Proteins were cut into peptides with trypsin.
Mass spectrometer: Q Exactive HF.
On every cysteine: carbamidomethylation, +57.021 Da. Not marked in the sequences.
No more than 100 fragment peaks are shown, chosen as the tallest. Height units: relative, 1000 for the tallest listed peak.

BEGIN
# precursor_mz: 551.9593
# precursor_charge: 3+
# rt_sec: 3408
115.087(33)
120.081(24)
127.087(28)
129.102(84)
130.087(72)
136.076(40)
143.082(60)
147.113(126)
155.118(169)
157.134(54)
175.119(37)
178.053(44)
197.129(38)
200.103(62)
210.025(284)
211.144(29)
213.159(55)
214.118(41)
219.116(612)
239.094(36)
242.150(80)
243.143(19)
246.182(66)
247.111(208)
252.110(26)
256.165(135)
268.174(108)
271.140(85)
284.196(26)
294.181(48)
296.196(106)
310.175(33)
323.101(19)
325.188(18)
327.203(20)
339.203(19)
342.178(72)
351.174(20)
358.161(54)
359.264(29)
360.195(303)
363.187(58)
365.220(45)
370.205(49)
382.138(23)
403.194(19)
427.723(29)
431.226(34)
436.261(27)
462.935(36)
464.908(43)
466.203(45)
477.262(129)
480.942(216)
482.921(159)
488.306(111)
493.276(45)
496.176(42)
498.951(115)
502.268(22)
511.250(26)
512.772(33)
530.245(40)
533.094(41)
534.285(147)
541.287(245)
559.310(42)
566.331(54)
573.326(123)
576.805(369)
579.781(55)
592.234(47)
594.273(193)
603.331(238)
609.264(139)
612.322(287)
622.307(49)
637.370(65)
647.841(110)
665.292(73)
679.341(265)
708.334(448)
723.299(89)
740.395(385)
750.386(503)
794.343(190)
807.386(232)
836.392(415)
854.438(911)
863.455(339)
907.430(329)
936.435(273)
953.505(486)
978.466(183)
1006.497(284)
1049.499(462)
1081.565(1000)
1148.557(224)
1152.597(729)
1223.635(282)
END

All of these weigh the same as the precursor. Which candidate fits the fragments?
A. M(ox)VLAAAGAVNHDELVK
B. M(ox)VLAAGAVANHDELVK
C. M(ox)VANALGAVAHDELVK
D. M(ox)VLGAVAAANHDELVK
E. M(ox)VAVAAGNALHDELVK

Candidate A: M(ox)VLAAAGAVNHDELVK. b and y ions matched: 21 for A, 18 for B, 7 for C, 12 for D and 7 for E.

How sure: 99%
Interpreted peaks: y1 +K (147.113), y2 +V (246.182), y3 +L (359.264), y4 +E (488.306), y5 +D (603.331), y6 +H (740.395), y7 +N (854.438), y7(2+) (427.723), y8 +V (953.505), y8(2+) (477.262), y9(2+) +A (512.772), y10 +G (1081.565), y10(2+) (541.287), y11 +A (1152.597), y11(2+) (576.805), y12 +A (1223.635), y12(2+) (612.322), y13(2+) +A (647.841), b2 +M(ox)V (247.111), b3 +L (360.195), b5 +AA (502.268), y1-H2O (129.102), y1-NH3 (130.087), b3-CH4SO (296.196), b7-CH4SO (566.331), b8-CH4SO (637.370), b12-H2O (1148.557), a2 (219.116), int(AA-CO) (115.087), int(AA) (143.082), int(AAG) (200.103), int(VL) (213.159), int(VN) (214.118), int(NH) (252.110), int(LAA) (256.165), int(AAAG) (271.140), int(VLA) (284.196), int(LAAA) (327.203), int(GAVN) (342.178), int(DEL) (358.161), int(HDE) (382.138), int(VNHD) (466.203), int(NHDE) (496.176)